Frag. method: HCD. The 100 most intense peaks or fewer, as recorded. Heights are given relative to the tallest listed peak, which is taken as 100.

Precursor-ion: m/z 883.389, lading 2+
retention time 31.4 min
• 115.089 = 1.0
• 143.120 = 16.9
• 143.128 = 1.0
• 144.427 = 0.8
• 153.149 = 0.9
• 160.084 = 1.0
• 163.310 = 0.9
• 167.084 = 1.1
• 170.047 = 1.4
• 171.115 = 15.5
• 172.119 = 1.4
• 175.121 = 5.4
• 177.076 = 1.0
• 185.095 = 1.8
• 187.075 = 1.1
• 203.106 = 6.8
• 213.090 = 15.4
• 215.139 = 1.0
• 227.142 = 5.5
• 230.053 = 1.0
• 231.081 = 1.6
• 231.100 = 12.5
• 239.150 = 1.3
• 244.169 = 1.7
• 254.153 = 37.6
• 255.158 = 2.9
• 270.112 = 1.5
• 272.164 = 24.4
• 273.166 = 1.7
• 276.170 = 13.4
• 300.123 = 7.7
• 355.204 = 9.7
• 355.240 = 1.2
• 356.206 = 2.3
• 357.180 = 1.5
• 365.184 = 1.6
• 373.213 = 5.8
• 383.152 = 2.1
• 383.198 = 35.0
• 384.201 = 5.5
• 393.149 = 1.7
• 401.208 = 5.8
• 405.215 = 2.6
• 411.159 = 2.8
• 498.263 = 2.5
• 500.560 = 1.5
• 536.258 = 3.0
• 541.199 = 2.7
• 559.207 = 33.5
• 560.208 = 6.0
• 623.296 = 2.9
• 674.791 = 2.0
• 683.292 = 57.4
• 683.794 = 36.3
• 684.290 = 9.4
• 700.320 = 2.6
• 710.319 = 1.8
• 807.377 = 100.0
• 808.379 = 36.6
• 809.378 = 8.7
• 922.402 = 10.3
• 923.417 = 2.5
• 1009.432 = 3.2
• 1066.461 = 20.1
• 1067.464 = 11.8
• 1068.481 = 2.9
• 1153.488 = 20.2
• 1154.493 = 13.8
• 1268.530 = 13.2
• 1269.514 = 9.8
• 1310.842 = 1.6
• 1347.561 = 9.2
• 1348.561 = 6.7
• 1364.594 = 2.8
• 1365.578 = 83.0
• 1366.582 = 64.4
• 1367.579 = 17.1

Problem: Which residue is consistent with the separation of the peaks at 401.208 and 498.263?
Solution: Observed 97.055, residue mass 97.053, matched to proline (P).

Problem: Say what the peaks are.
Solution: y1 at 175.12, y2 at 276.17, y3 at 405.22, y4 at 536.26, y5 at 623.30, y6 at 710.32, y7 at 807.38, y8 at 922.40, y9 at 1009.43, y10 at 1066.46, y11 at 1153.49, y12 at 1268.53, y13 at 1365.58, y13^2 at 683.29, b2 at 171.12, b3 at 272.16, b4 at 401.21, b5 at 498.26, b7 at 700.32, y13-18 at 1347.56, b3-18 at 254.15, b4-18 at 383.20, a2 at 143.12, a3 at 244.17, a4 at 373.21, internal PS-18 at 167.08, internal PS at 185.10, internal TE-28 at 203.11, internal PN(+0.98) at 213.09, internal TE at 231.10, internal PN(+0.98)S at 300.12, internal PN(+0.98)SGSD at 559.21, b2 isotope at 172.12, b3-18 isotope at 255.16, b3 isotope at 273.17, b4-18 isotope at 384.20, internal PN(+0.98)SGSD isotope at 560.21, y13^2 isotope at 683.79, y13^2 2nd isotope at 684.29, y7 isotope at 808.38, y7 2nd isotope at 809.38, y10 isotope at 1067.46, y11 isotope at 1154.49, y13-18 isotope at 1348.56, y13 isotope at 1366.58, y13 2nd isotope at 1367.58

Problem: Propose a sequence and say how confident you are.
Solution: {"GLTEPN(+0.98)SGSDPSSMETR": 0.99}

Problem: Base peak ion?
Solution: Identity of m/z 807.377: y7 - the last 7 residues (PSSMETR), charge 1+.

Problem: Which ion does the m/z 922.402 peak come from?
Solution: m/z 922.402 is due to y8, that is, the last 8 residues (DPSSMETR), charge 1+.

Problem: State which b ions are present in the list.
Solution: b2, b3, b4, b5 and b7.